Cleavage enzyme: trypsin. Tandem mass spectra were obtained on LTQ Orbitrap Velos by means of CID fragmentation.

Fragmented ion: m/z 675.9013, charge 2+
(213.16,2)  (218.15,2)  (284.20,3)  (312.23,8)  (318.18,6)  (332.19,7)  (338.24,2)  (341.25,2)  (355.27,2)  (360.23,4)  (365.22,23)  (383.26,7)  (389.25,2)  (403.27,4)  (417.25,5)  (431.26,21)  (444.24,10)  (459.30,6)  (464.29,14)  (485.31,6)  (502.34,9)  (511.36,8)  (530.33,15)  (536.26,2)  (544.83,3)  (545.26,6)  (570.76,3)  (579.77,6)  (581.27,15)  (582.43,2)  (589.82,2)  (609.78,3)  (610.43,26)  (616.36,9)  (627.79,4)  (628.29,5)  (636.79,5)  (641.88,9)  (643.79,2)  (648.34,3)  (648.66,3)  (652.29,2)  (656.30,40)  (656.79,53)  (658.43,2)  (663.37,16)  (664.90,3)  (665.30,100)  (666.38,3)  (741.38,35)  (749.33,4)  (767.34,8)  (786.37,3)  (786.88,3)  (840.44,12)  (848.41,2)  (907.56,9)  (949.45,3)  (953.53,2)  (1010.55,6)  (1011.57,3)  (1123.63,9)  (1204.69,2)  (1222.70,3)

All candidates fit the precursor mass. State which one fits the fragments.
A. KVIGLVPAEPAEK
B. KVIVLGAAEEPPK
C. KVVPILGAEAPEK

The answer is A.

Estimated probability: 0.99
Identified fragments: IGL internal 284.20 | b3 341.25 | VIGL internal 383.26 | y4 444.24 | b5 511.36 | a6 582.43 | b6 610.43 | y7 741.38 | y8 840.44 | b9 907.56 | y9 953.53 | y10 1010.55 | y11 1123.63 | b12 1204.69 | y12 1222.70